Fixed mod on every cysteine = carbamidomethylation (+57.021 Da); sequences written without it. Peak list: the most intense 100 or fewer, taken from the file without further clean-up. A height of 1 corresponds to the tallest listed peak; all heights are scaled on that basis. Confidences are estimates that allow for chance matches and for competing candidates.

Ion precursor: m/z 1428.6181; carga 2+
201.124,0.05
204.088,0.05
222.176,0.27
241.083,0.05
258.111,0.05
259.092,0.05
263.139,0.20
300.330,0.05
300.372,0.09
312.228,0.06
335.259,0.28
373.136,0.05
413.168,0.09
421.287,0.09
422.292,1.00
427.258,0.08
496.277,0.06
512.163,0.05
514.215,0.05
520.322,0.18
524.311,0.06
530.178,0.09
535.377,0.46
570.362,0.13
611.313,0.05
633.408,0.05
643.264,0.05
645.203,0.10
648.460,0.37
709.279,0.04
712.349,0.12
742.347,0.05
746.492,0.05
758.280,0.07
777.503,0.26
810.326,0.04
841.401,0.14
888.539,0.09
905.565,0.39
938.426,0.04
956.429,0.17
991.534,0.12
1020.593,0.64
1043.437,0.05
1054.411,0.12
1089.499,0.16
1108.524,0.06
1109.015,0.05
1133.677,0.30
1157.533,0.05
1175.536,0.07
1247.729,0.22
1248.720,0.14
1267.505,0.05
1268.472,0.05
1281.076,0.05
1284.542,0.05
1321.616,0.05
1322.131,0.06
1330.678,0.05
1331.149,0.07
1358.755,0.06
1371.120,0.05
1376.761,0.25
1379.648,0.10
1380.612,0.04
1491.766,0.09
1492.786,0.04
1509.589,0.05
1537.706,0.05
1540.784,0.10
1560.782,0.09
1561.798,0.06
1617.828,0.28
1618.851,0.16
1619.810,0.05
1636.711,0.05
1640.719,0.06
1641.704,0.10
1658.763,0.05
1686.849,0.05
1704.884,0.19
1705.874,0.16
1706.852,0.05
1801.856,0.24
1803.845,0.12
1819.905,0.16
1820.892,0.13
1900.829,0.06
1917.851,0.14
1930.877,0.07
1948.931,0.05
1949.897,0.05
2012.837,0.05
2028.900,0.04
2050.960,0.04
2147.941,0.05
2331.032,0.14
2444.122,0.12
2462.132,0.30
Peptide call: VVIDS(ph)DTEDSGS(ph)DENLDQELLSLAK(+4)
Certainty: 85%
Could also be: VVIDS(ph)DTEDS(ph)GSDENLDQELLSLAK(+4) (10%)
These differ only in where the modification sits.
PTMs: phosphorylation on S5, phosphorylation on S12 and a SILAC label on K25
Calculated mass: 2855.2188 Da
Error: +1.0 ppm
Intensity explained: 60%
From protein: RNA polymerase-associated protein RTF1 homolog (RTF1, Q92541)
Position in protein: 49-73
Organism: Homo sapiens
Fragment assignments (first sequence):
222.18 y2
335.26 y3
422.29 y4
535.38 y5
648.46 y6
777.50 y7
905.57 y8
1020.59 y9
1133.68 y10
1247.73 y11
1376.76 y12
1491.77 y13
1658.76 y14
1917.85 y17
2147.94 y19
312.23 b3
427.26 b4
709.28 b6
810.33 b7
1054.41 b9
888.54 y8-NH3
1358.76 y12-H2O
1560.78 y14-H3PO4
1617.83 y15-H3PO4
1704.88 y16-H3PO4
1819.91 y17-H3PO4
1900.83 y17-NH3
1948.93 y18-H3PO4
2028.90 y18-H2O
496.28 b5-H3PO4
611.31 b6-H3PO4
712.35 b7-H3PO4
841.40 b8-H3PO4
956.43 b9-H3PO4
1043.44 b10-H3PO4
1379.65 prec-H3PO4(2+)
201.12 internal LS
258.11 internal QE
373.14 internal DQE
1561.80 y14-H3PO4 isotope
1705.87 y16-H3PO4 isotope

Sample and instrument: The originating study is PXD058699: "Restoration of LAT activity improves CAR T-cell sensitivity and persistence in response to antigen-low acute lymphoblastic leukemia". Derived from Homo sapiens. Proteolytic enzyme: trypsin. MS instrument: Q Exactive HF-X. Processing: isotope clusters collapsed and converted to charge 1; other peaks left as measured.